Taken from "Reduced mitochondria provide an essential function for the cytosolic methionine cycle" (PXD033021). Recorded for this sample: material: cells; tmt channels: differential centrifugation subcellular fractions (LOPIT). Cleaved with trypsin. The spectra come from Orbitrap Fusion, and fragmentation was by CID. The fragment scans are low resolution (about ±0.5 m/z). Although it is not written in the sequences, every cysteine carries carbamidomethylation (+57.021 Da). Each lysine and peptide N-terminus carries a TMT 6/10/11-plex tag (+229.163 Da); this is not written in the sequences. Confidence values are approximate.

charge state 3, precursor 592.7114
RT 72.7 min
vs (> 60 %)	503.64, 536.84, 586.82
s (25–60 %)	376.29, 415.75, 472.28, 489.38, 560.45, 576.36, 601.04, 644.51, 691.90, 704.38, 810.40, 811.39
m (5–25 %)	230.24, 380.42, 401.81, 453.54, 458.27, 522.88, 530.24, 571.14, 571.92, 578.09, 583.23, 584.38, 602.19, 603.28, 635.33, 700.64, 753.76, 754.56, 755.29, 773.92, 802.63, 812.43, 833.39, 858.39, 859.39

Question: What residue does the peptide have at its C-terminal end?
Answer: It is lysine (K).

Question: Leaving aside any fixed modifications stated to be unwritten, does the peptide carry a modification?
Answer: The answer is no.

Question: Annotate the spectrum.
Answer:
- precursor-H2O 3+, 586.82
- b6 2+, 536.84
- y3, 576.36
- b8 2+, 644.51
- y1, 376.29
- y4, 704.38
- b5 2+, 472.28
- b7 2+, 601.04
- b4 2+, 415.75
- y2, 489.38
- b9-H2O 2+, 691.90
- y5, 833.39
- b3 2+, 380.42
- b8-H2O 2+, 635.33

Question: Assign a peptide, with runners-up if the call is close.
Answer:
  KATALEQSLK: 99%

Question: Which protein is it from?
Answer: Uncharacterized protein (PAPYR_3173, A0ABQ8US47), residues 65 to 74.

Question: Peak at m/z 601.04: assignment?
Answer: The peak at m/z 601.04 comes from b7 2+, that is, the first 7 residues (KATALEQ), charge 2+.